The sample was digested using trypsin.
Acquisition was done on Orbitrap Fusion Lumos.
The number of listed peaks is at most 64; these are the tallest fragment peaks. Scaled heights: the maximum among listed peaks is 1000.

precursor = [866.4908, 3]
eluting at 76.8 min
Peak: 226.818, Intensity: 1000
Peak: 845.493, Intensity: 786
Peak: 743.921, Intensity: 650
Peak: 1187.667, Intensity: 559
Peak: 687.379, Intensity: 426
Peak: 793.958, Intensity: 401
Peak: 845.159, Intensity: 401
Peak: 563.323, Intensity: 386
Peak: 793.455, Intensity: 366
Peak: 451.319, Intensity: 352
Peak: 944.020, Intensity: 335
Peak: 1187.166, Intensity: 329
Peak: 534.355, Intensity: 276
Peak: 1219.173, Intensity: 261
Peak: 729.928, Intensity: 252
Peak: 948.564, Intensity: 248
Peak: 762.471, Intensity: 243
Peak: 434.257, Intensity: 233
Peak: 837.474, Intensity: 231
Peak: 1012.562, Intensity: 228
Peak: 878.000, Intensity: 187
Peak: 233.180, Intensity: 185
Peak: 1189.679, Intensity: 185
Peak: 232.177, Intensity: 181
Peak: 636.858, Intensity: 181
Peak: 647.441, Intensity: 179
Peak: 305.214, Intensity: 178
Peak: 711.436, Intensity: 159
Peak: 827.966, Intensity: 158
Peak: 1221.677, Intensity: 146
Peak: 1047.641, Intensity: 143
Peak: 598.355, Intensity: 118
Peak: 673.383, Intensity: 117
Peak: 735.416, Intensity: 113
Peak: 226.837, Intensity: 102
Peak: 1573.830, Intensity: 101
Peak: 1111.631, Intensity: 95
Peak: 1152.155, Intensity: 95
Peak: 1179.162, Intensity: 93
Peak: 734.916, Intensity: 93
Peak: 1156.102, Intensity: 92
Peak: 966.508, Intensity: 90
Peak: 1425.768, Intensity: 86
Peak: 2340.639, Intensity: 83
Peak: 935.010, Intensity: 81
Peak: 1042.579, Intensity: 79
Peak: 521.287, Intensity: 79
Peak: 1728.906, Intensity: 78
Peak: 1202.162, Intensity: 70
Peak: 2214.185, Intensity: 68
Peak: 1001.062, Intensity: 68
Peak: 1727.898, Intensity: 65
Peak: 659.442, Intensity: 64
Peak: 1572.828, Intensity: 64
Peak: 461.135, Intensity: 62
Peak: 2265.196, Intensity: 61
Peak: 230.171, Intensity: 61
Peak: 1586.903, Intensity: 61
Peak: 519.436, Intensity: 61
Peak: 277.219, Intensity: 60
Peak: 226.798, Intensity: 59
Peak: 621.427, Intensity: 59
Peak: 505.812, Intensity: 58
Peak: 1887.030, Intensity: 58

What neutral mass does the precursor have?
2596.451 Da, where the mass equals 3 times (m/z − 1.00728).

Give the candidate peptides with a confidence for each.
[TMTpro]-ESGK[TMTpro]DFTLVSVDLM[Oxidation]K[TMTpro]
Confidence: 0.99

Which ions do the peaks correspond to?
mz,ion
451.319,y1
598.355,y2
711.436,y3
1012.562,y6
1111.631,y7
434.257,b1
521.287,b2
505.812,b4++
563.323,b5++
636.858,b6++
687.379,b7++
743.921,b8++
793.455,b9++
1887.030,b12
944.020,b12++
534.355,y2-CH4SO
647.441,y3-CH4SO
762.471,y4-CH4SO
948.564,y6-CH4SO
734.916,b8-H2O++
735.416,b8-NH3++
827.966,b10-H2O++
878.000,b11-NH3++
935.010,b12-H2O++
845.159,precursor-CH4SO+++
305.214,cleaved tag
793.958,b9++ M+1
845.493,precursor-CH4SO+++ M+1